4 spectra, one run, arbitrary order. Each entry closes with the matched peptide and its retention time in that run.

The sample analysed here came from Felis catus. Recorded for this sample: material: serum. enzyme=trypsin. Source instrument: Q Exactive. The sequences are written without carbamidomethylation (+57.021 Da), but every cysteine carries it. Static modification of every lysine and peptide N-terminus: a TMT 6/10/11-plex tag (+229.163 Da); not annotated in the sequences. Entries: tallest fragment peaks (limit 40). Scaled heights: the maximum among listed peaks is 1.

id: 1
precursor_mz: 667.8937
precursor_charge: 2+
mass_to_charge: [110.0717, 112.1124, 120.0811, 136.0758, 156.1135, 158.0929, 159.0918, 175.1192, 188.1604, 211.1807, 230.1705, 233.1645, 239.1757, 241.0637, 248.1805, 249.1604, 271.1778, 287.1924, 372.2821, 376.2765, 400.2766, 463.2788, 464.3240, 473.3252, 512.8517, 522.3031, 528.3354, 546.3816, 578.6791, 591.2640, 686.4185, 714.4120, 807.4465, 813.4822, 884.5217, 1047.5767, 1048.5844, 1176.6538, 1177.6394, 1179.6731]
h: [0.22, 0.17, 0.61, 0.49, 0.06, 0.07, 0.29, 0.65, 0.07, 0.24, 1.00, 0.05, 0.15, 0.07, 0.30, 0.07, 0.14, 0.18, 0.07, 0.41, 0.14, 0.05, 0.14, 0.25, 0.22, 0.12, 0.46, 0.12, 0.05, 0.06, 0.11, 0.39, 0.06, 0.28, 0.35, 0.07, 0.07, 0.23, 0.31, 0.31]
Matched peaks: 136.0758 [imm. Y] | 158.0929 [y1-NH3] | 159.0918 [imm. W] | 175.1192 [y1] | 230.1705 [tag ion] | 271.1778 [y2-NH3] | 287.1924 [b1] | 372.2821 [a2] | 400.2766 [b2] | 522.3031 [y4] | 528.3354 [b3] | 686.4185 [a4] | 714.4120 [b4] | 807.4465 [y6] | 813.4822 [b5] | 884.5217 [b6] | 1047.5767 [b7] | 1048.5844 [y8]
Sequence: GLQWVAYIR
How sure: 99%
tR = 92.0 min

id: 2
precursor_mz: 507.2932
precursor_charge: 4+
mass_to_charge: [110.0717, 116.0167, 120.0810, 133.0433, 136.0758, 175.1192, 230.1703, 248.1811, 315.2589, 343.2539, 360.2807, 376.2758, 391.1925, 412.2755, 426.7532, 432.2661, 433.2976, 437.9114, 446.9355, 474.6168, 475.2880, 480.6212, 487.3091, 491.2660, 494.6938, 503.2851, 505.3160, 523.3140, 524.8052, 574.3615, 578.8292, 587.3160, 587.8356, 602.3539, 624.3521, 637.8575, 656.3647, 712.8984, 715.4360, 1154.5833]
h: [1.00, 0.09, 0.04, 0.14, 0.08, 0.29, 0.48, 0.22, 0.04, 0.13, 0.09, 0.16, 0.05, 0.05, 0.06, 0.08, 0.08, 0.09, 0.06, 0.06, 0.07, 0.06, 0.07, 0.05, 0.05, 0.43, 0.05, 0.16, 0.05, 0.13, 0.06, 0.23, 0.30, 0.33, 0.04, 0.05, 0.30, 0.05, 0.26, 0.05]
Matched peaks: 110.0717 [imm. H] | 133.0433 [imm. C(cam)] | 175.1192 [y1] | 230.1703 [tag ion] | 315.2589 [a1] | 343.2539 [b1] | 391.1925 [y3] | 426.7532 [b5++] | 437.9114 [y9+++] | 446.9355 [b7+++] | 475.2880 [a2] | 480.6212 [b8+++] | 487.3091 [internal EK] | 503.2851 [b2] | 523.3140 [y7++] | 574.3615 [a3] | 578.8292 [y8-H2O++] | 587.3160 [y5] | 587.8356 [y8++] | 602.3539 [b3] | 656.3647 [y9++] | 712.8984 [y10++] | 715.4360 [b4]
Sequence: LCVLHEKTPVSER
How sure: 99%
tR = 63.8 min

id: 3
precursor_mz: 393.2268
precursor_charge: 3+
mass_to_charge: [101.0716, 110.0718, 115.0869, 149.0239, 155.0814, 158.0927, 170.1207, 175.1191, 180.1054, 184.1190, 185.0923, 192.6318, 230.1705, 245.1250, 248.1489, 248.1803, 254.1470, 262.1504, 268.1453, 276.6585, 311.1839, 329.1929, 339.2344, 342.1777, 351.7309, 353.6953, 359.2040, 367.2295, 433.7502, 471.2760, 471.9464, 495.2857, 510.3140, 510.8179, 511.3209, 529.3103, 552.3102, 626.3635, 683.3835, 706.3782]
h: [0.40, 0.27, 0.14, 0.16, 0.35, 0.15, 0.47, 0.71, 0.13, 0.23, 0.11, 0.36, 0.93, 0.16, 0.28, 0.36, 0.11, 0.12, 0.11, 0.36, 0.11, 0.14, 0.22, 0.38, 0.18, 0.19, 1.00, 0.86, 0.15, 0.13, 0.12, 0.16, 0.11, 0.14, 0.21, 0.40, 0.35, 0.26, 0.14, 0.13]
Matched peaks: 101.0716 [imm. Q] | 110.0718 [imm. H] | 155.0814 [internal GP] | 158.0927 [y1-NH3] | 175.1191 [y1] | 180.1054 [y3++] | 184.1190 [b1++] | 185.0923 [internal PS] | 230.1705 [tag ion] | 245.1250 [y2-NH3] | 248.1489 [b2++] | 262.1504 [y2] | 268.1453 [b3-NH3++] | 276.6585 [b3++] | 339.2344 [a1] | 342.1777 [y3-NH3] | 353.6953 [b5++] | 359.2040 [y3] | 367.2295 [b1] | 495.2857 [b2] | 529.3103 [y5] | 552.3102 [b3] | 626.3635 [y6] | 683.3835 [y7] | 706.3782 [b5]
Sequence: HQGPGIPSR
How sure: 99%
tR = 44.3 min

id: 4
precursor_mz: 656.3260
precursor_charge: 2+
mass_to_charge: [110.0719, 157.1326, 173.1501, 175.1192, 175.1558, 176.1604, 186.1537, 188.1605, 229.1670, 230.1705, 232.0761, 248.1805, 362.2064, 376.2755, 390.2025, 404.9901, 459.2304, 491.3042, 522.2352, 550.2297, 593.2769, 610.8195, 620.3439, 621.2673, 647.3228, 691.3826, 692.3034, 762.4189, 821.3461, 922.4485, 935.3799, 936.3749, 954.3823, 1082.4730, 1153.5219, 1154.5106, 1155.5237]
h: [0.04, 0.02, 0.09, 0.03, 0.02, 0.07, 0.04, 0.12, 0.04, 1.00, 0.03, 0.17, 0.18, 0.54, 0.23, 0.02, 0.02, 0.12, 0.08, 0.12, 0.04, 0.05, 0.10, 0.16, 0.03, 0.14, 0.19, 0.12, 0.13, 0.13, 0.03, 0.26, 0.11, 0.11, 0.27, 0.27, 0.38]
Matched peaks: 230.1705 [tag ion] | 232.0761 [internal CA] | 362.2064 [a1] | 376.2755 [y1] | 390.2025 [b1] | 491.3042 [y2] | 522.2352 [a2] | 550.2297 [b2] | 593.2769 [a3] | 620.3439 [y3] | 621.2673 [b3] | 647.3228 [prec-H2O++] | 691.3826 [y4] | 692.3034 [b4] | 762.4189 [y5] | 821.3461 [b5] | 922.4485 [y6] | 936.3749 [b6]
Sequence: CCAAEDK
How sure: 99%
tR = 50.1 min